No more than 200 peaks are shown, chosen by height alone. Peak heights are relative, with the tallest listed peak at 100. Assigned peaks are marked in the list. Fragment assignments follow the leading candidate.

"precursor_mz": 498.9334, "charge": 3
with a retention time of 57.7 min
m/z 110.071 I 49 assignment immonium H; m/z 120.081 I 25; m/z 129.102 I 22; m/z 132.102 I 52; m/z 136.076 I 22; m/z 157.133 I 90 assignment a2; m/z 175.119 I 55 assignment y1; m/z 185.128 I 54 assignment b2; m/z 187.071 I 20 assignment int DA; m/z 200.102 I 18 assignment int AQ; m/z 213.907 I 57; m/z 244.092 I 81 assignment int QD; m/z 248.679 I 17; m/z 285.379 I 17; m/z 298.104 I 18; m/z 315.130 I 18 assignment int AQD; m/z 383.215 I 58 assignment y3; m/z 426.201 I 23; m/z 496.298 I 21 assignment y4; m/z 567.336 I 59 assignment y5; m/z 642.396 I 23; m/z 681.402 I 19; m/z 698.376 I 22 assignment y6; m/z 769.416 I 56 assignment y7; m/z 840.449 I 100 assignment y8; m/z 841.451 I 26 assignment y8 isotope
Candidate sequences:
1) IAQDAGVAAMALHAR (prob. 99%)
Monoisotopic mass: 1493.7773 Da | Precursor error: +0.7 ppm | Bond coverage: 8 of 14 | Neutral mass: 1493.778 Da | Stretches of unproven order: I1-A2, Q3-V7, H13-A14

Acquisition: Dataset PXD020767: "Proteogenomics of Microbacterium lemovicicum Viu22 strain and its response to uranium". Sample species: Microbacterium sp. LEw-1055. The sample: strain: Viu22. The digest was prepared with trypsin. The mass spectrometer was Q Exactive HF.